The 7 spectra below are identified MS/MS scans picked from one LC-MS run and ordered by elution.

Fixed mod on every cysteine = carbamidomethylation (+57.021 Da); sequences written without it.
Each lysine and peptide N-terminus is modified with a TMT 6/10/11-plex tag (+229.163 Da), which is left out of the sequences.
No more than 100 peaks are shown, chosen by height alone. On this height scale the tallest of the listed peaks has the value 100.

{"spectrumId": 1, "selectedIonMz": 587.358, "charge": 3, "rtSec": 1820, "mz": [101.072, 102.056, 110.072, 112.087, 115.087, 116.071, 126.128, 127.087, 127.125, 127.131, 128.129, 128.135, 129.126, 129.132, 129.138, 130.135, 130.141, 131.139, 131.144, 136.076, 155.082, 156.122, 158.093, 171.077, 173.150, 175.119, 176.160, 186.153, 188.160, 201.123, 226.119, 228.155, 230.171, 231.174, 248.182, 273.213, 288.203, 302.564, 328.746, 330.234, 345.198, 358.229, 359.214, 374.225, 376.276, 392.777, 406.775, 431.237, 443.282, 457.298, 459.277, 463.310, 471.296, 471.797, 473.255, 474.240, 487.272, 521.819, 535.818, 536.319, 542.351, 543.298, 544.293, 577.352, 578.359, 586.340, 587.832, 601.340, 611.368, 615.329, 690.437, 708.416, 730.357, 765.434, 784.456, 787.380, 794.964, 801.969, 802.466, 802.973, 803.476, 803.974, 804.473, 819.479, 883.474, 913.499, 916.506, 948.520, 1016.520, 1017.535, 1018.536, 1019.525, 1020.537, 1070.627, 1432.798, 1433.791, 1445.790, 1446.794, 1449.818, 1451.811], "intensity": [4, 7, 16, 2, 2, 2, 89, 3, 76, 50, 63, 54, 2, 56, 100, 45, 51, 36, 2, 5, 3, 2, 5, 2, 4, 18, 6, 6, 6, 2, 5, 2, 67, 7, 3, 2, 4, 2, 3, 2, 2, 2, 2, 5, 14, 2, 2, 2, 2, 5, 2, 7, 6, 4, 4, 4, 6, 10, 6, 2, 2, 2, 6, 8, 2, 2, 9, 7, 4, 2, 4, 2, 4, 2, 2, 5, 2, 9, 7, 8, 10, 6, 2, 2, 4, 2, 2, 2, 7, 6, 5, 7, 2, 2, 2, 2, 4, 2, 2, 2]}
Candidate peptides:
1) PKQEELNSK 0.90
Theoretical neutral mass: 1759.0448 Da
Protein: Myosin light chain 3 (Myl3, P09542)
Ion assignments:
ion	m/z
Q immonium	101.072
E immonium	102.056
tag reporter	126.128
tag reporter	127.125
tag reporter	127.131
tag reporter	128.129
tag reporter	128.135
tag reporter	129.126
tag reporter	129.132
tag reporter	129.138
tag reporter	130.135
tag reporter	130.141
tag reporter	131.139
tag reporter	131.144
whole tag	230.171
whole tag isotope	231.174
y1	376.276
b3++	406.775
y2	463.310
b4++	471.296
b4++ isotope	471.797
b5++	535.818
b5++ isotope	536.319
y3	577.352
y3 isotope	578.359
y4	690.437
y8-H2O++	708.416
y5	819.479
y6	948.520
b5	1070.627

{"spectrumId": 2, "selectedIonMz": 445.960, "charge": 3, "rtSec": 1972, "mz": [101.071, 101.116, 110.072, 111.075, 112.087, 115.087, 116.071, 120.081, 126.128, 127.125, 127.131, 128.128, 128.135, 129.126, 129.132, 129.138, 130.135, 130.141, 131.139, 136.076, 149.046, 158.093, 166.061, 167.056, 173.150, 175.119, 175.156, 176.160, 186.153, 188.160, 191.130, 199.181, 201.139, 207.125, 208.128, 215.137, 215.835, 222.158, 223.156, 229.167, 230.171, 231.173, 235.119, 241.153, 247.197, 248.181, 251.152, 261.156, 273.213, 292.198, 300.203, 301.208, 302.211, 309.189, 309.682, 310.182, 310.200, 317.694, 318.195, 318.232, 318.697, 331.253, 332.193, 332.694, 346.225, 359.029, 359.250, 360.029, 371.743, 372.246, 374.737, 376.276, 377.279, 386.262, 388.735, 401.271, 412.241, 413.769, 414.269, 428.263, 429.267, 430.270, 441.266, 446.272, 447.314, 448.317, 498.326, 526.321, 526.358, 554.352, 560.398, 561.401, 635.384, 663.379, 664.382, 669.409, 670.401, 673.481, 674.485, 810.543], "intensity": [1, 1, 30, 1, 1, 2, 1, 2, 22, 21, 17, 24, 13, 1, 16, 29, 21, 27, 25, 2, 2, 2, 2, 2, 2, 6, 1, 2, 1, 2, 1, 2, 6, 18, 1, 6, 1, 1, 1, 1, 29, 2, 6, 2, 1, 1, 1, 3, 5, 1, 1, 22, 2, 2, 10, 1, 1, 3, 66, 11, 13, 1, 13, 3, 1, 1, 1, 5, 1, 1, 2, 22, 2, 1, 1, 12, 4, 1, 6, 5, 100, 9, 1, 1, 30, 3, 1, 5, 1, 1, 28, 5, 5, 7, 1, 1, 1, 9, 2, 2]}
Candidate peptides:
1) AQPHLLAK 0.90
Theoretical neutral mass: 1334.8440 Da
Protein: Cardiomyopathy-associated protein 5 (Cmya5, Q70KF4)
Ion assignments:
ion	m/z
Q immonium	101.071
H immonium	110.072
H immonium isotope	111.075
tag reporter	126.128
tag reporter	127.125
tag reporter	127.131
tag reporter	128.128
tag reporter	128.135
tag reporter	129.126
tag reporter	129.132
tag reporter	129.138
tag reporter	130.135
tag reporter	130.141
tag reporter	131.139
int. PH-CO	207.125
int. PH-CO isotope	208.128
int. HL-CO	223.156
whole tag	230.171
whole tag isotope	231.173
int. PH	235.119
int. HL	251.152
a1	273.213
b1	301.208
b1 isotope	302.211
b4++	332.193
b4++ isotope	332.694
y1-NH3	359.250
y1	376.276
y1 isotope	377.279
b5++	388.735
a2	401.271
b2-NH3	412.241
b2	429.267
b2 isotope	430.270
a3	498.326
b3	526.321
y3	560.398
y3 isotope	561.401
a4	635.384
b4	663.379
b4 isotope	664.382
y4	673.481
y4 isotope	674.485
y5	810.543

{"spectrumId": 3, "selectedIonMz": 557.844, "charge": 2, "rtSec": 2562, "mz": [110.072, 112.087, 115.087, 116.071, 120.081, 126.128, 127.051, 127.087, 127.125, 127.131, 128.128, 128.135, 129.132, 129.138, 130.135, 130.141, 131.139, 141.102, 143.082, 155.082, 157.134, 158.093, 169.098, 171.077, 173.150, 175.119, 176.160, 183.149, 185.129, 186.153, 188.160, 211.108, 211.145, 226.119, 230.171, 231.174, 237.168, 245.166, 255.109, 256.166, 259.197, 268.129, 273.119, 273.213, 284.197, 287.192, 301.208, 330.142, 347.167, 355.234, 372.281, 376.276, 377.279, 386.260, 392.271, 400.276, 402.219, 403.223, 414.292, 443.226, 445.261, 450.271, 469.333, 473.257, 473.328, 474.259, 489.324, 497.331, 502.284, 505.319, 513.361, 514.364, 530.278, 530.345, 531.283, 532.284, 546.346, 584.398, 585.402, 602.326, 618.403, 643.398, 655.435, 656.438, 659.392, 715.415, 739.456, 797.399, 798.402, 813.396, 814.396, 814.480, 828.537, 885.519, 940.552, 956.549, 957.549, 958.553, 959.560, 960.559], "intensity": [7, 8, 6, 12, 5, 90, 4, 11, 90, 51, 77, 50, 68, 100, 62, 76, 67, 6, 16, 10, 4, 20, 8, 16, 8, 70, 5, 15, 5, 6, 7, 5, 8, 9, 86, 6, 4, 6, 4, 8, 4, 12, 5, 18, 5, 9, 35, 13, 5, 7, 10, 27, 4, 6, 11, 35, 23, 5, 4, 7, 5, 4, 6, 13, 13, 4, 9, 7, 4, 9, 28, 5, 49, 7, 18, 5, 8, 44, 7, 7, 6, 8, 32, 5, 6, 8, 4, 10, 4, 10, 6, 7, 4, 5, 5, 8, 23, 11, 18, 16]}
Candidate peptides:
1) AVIAAIGDR 0.99
Theoretical neutral mass: 1113.6709 Da
Protein: Myosin-7 (Myh7, Q91Z83)
Ion assignments:
ion	m/z
R-NH3 immonium	112.087
tag reporter	126.128
tag reporter	127.125
tag reporter	127.131
tag reporter	128.128
tag reporter	128.135
tag reporter	129.132
tag reporter	129.138
tag reporter	130.135
tag reporter	130.141
tag reporter	131.139
y1-NH3	158.093
y1	175.119
whole tag	230.171
whole tag isotope	231.174
int. IAA	256.166
y2-NH3	273.119
a1	273.213
int. VIA	284.197
b1	301.208
y3-NH3	330.142
y3	347.167
int. VIAA	355.234
a2	372.281
b2	400.276
y4-NH3	443.226
b3	513.361
b3 isotope	514.364
b4	584.398
b4 isotope	585.402
y6	602.326
b5	655.435
b5 isotope	656.438
y7	715.415
y8	814.480

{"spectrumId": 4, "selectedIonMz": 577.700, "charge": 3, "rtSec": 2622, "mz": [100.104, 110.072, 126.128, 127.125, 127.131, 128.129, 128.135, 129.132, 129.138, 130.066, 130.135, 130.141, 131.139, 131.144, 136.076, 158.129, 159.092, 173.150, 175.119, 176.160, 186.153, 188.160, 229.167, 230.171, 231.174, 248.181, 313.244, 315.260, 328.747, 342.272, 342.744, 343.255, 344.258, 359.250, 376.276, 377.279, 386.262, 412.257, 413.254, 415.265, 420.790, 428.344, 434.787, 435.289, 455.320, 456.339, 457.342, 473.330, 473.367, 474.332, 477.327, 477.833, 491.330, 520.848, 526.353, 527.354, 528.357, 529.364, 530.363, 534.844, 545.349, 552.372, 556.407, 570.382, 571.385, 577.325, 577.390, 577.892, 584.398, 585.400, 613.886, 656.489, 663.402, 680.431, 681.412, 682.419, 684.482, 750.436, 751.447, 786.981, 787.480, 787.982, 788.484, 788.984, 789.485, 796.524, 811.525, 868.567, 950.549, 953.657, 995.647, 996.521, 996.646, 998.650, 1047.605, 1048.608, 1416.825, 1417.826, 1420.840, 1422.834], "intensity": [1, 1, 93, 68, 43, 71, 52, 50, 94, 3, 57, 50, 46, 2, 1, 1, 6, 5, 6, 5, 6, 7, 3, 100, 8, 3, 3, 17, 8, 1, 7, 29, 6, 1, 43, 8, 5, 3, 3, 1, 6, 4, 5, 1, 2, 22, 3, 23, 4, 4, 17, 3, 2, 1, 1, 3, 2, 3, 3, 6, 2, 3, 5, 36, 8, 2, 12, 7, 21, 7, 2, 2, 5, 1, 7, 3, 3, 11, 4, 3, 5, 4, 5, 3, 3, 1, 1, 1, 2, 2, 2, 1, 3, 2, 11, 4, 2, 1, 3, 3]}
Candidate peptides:
1) PKPSISWTK 0.99
Theoretical neutral mass: 1730.0699 Da
Ion assignments:
ion	m/z
tag reporter	126.128
tag reporter	127.125
tag reporter	127.131
tag reporter	128.129
tag reporter	128.135
tag reporter	129.132
tag reporter	129.138
tag reporter	130.135
tag reporter	130.141
tag reporter	131.139
tag reporter	131.144
W immonium	159.092
whole tag	230.171
whole tag isotope	231.174
b2++	342.744
y1-NH3	359.250
y1	376.276
y1 isotope	377.279
b4++	434.787
b4++ isotope	435.289
y2	477.327
b5++	491.330
b6++	534.844
a2	656.489
y3	663.402
b2	684.482
y4	750.436
b4	868.567
y6	950.549
y7	1047.605
y7 isotope	1048.608

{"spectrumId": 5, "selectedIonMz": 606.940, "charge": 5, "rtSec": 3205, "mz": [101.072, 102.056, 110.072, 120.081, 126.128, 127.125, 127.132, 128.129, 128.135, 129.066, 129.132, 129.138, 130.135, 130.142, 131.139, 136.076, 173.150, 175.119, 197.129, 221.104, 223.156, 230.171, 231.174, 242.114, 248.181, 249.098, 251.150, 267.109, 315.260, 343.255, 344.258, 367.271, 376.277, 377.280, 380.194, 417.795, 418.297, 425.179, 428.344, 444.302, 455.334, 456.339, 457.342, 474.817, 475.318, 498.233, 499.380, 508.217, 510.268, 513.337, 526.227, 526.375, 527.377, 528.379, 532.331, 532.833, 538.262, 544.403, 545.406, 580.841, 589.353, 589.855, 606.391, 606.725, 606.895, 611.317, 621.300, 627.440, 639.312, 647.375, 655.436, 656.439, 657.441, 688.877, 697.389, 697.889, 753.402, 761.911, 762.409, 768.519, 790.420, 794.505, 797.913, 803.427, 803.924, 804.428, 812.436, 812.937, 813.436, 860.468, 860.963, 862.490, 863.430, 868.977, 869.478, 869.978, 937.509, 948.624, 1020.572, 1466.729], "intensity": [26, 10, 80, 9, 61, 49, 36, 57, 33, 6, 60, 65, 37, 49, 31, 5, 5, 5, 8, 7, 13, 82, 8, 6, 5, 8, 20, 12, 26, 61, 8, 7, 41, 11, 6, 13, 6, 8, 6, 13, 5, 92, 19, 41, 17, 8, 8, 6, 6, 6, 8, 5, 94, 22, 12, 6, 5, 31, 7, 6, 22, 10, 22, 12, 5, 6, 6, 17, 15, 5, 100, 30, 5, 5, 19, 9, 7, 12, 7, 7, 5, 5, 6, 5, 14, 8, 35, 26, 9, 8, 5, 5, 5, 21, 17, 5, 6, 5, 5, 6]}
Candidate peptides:
1) ILAQITGTEHLTESENDNTKK at M+1 0.99
Theoretical neutral mass: 3028.6649 Da
Protein: PDZ and LIM domain protein 5 (Pdlim5, Q8CI51)
Ion assignments:
ion	m/z
Q immonium	101.072
E immonium	102.056
H immonium	110.072
tag reporter	126.128
tag reporter	127.125
tag reporter	127.132
tag reporter	128.129
tag reporter	128.135
tag reporter	129.132
tag reporter	129.138
tag reporter	130.135
tag reporter	130.142
tag reporter	131.139
int. HL-CO	223.156
whole tag	230.171
whole tag isotope	231.174
int. EH-H2O	249.098
int. HL	251.150
int. EH	267.109
a1	315.260
b1	343.255
b1 isotope	344.258
y2++	367.271
y1	376.277
y1 isotope	377.280
int. EHL	380.194
y3++	417.795
y3++ isotope	418.297
int. GTEH	425.179
a2	428.344
b2	456.339
b2 isotope	457.342
y4++	474.817
y4++ isotope	475.318
a3	499.380
b3	527.377
b3 isotope	528.379
y5++	532.331
y5++ isotope	532.833
y6-NH3++	580.841
y6++	589.353
y6++ isotope	589.855
a4	627.440
b10++	647.375
b4	655.436
b4 isotope	656.439
b4 2nd isotope	657.441
y8-NH3++	688.877
y8++	697.389
y8++ isotope	697.889
y9-NH3++	753.402
y9++	761.911
y9++ isotope	762.409
b5	768.519
y10-H2O++	803.427
y10-NH3++	803.924
y10-NH3++ isotope	804.428
y10++	812.436
y10++ isotope	812.937
y10++ 2nd isotope	813.436
y11-NH3++	860.468
y11-NH3++ isotope	860.963
y11++	868.977
y11++ isotope	869.478
y11++ 2nd isotope	869.978
y12++	937.509
y4	948.624

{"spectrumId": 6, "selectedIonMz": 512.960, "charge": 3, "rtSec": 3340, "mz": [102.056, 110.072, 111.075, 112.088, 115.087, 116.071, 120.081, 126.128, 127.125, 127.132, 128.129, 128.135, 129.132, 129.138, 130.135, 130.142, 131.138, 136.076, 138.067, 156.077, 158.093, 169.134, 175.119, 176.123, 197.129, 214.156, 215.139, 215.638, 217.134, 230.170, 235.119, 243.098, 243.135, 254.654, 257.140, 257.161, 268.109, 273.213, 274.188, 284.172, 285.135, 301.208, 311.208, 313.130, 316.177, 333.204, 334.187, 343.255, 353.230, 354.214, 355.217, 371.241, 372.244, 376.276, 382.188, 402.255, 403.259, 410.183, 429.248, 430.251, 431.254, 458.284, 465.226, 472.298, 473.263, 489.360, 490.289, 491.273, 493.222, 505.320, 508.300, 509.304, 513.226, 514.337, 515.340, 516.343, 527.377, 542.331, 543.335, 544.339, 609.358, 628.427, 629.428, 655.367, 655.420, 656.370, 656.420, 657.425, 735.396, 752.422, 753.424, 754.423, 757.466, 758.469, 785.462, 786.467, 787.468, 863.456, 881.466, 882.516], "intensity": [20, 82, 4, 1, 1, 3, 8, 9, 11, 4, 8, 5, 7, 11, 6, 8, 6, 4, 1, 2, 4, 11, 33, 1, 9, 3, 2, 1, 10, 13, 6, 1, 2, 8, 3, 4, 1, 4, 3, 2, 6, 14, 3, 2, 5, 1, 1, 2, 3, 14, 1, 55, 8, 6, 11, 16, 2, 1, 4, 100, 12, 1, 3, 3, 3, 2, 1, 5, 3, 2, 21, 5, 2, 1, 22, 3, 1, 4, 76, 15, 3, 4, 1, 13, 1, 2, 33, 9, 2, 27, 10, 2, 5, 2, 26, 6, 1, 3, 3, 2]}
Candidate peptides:
1) AEILEPFHPVR 0.90
Theoretical neutral mass: 1535.8663 Da
Protein: NADH dehydrogenase [ubiquinone] 1 subunit C2 (Ndufc2, Q9CQ54)
Ion assignments:
ion	m/z
E immonium	102.056
H immonium	110.072
H immonium isotope	111.075
R-NH3 immonium	112.088
F immonium	120.081
tag reporter	126.128
tag reporter	127.125
tag reporter	127.132
tag reporter	128.129
tag reporter	128.135
tag reporter	129.132
tag reporter	129.138
tag reporter	130.135
tag reporter	130.142
tag reporter	131.138
y1-NH3	158.093
int. PV-CO	169.134
y1	175.119
y1 isotope	176.123
int. PV	197.129
int. EI-CO	215.139
whole tag	230.170
int. HP	235.119
int. EI	243.135
y4++	254.654
int. FH-CO	257.140
y2-NH3	257.161
a1	273.213
y2	274.188
int. FH	285.135
b1	301.208
int. HPV	334.187
y3-H2O	353.230
y3-NH3	354.214
y3-NH3 isotope	355.217
y3	371.241
y3 isotope	372.244
int. PFH	382.188
a2	402.255
a2 isotope	403.259
b2	430.251
b2 isotope	431.254
y4-H2O	490.289
y4-NH3	491.273
y4	508.300
y4 isotope	509.304
a3	515.340
a3 isotope	516.343
b3	543.335
b3 isotope	544.339
a4	628.427
a4 isotope	629.428
y5	655.367
y5 isotope	656.370
b4	656.420
b4 isotope	657.425
y6-NH3	735.396
y6	752.422
y6 isotope	753.424
y6 2nd isotope	754.423
a5	757.466
a5 isotope	758.469
b5	785.462
b5 isotope	786.467
b5 2nd isotope	787.468
y7-H2O	863.456
y7	881.466
b6	882.516

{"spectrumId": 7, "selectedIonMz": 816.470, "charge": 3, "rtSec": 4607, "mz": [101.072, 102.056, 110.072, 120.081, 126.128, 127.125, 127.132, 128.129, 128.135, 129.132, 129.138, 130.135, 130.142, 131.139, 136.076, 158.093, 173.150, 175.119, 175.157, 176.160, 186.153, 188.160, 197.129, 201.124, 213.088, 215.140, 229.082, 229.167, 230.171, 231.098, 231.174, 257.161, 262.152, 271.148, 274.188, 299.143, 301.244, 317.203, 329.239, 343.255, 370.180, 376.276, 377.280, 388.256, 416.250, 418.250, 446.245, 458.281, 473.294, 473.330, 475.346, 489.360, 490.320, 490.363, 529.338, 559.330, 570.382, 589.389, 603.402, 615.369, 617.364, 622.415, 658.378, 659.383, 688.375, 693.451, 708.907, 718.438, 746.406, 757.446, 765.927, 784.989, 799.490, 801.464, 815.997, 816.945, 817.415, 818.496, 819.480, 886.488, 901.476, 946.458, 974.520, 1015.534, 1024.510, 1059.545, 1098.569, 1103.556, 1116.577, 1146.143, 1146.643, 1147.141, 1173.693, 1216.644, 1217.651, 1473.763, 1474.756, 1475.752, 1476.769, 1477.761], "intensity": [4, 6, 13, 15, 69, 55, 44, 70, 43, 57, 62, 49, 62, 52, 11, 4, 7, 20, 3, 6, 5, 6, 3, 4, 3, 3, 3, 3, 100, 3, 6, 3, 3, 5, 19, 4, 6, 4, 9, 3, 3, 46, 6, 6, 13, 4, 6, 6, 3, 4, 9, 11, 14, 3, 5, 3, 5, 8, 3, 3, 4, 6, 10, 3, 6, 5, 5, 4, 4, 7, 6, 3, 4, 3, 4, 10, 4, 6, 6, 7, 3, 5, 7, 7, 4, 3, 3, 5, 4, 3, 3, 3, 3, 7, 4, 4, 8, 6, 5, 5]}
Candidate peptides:
1) SELEEELKNVTNNLK 0.99
Theoretical neutral mass: 2446.3888 Da
Protein: Tropomyosin alpha-3 chain (Tpm3, P21107)
Ion assignments:
ion	m/z
E immonium	102.056
tag reporter	126.128
tag reporter	127.125
tag reporter	127.132
tag reporter	128.129
tag reporter	128.135
tag reporter	129.132
tag reporter	129.138
tag reporter	130.135
tag reporter	130.142
tag reporter	131.139
whole tag	230.171
whole tag isotope	231.174
b1	317.203
y1	376.276
y1 isotope	377.280
a2	418.250
b2	446.245
y2	489.360
y2 isotope	490.363
b3	559.330
y3	603.402
b4	688.375
b8++	708.907
b9++	765.927
y5-NH3	801.464
y5	818.496
b6	946.458
b7	1059.545

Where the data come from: The sample under study is from Mus musculus. Proteolysis was carried out with trypsin. Mass spectrometer: Q Exactive HF.